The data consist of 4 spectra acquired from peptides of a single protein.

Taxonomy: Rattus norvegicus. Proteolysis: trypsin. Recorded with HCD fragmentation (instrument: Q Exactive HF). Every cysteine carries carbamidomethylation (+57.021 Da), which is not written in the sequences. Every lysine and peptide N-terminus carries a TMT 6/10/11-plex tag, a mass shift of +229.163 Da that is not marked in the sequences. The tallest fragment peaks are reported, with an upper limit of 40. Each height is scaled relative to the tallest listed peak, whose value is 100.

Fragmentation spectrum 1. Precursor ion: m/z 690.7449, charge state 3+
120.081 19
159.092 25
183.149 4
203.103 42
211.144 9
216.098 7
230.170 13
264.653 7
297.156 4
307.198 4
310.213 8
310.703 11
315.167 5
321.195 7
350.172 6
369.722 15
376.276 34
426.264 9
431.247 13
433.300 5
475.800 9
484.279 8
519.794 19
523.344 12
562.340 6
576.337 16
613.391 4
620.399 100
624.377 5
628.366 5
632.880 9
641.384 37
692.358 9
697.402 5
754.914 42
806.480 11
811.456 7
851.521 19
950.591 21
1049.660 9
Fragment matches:
- y1, 376.276
- y2, 523.344
- y3, 620.399
- y3²⁺, 310.703
- y4, 806.480
- b2, 431.247
- b4, 641.384
- b6, 851.521
- b7, 950.591
- b8, 1049.660
- a4, 613.391
- int(PL-CO), 183.149
- int(PL), 211.144
- int(NT), 216.098
- int(VNT-H2O), 297.156
- int(PLV), 310.213
- int(VNT), 315.167
- int(PLVVNT), 624.377
- imm. F, 120.081
- imm. W, 159.092
- whole tag, 230.170
Peptide: SNPLPLVVNTWPFK
Estimated probability: 0.99

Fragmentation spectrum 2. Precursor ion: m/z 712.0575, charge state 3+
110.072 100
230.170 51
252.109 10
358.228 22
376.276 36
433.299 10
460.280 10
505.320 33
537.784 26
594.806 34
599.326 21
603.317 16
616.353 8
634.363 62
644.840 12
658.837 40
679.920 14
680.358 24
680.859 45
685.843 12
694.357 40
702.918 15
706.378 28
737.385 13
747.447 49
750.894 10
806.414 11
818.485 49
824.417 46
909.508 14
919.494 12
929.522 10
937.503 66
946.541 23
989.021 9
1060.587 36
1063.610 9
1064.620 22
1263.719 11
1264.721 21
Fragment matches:
- y1, 376.276
- y2, 505.320
- y3, 634.363
- y4, 747.447
- y5, 818.485
- y6, 946.541
- y7, 1060.587
- y8²⁺, 599.326
- b2, 460.280
- b4, 737.385
- b5, 824.417
- b6, 937.503
- b7²⁺, 537.784
- b8²⁺, 594.806
- b9²⁺, 658.837
- b10²⁺, 694.357
- b11²⁺, 750.894
- y3-H2O, 616.353
- y6-NH3, 929.522
- b5-H2O, 806.414
- b6-H2O, 919.494
- b10-NH3²⁺, 685.843
- a6, 909.508
- prec-NH3³⁺, 706.378
- int(HN), 252.109
- imm. H, 110.072
- whole tag, 230.170
Peptide: MVYNSLHNQAIEEK
Estimated probability: 0.90

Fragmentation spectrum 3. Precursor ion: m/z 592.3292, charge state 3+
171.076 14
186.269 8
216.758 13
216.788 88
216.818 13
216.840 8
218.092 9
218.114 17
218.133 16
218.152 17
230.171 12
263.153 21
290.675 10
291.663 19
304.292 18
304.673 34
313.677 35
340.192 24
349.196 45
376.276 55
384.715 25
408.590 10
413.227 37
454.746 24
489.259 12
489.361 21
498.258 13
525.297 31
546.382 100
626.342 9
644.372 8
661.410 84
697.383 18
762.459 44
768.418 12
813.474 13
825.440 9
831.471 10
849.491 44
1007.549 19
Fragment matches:
- y1, 376.276
- y2, 489.361
- y3, 546.382
- y4, 661.410
- y5, 762.459
- y6, 849.491
- y8, 1007.549
- b3, 525.297
- b3²⁺, 263.153
- b4, 626.342
- b4²⁺, 313.677
- b5, 697.383
- b5²⁺, 349.196
- b6, 768.418
- b6²⁺, 384.715
- b7, 825.440
- b7²⁺, 413.227
- y6-H2O, 831.471
- b4-H2O²⁺, 304.673
- b5-H2O²⁺, 340.192
- b8-H2O²⁺, 454.746
- b9-H2O²⁺, 498.258
- whole tag, 230.171
Peptide: TGHTAAGTSTN(+0.98)GLK
Estimated probability: 0.99

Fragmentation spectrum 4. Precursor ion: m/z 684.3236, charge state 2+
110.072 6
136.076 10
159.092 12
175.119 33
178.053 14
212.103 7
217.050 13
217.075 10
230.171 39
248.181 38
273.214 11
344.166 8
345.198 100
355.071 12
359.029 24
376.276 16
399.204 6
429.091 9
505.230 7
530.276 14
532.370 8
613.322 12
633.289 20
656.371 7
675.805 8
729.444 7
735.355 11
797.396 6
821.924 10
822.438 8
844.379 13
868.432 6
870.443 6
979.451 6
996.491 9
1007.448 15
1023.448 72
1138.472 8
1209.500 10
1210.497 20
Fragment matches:
- y1, 175.119
- y5, 735.355
- y7, 1023.448
- b1, 345.198
- b2, 505.230
- b3, 633.289
- b5, 844.379
- b6, 1007.448
- a6, 979.451
- prec-NH3²⁺, 675.805
- int(PN), 212.103
- imm. Y, 136.076
- imm. W, 159.092
- whole tag, 230.171
Peptide: N(+0.98)CQPNYWR
Estimated probability: 0.99

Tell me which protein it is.
N(4)-(Beta-N-acetylglucosaminyl)-L-asparaginase (Aga, P30919).

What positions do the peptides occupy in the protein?
SNPLPLVVNTWPFK (24-37), NCQPNYWR (162-169), TGHTAAGTSTNGLK (214-227), MVYNSLHNQAIEEK (328-341).

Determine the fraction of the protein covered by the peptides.
50 of the 345 residues, or 14%.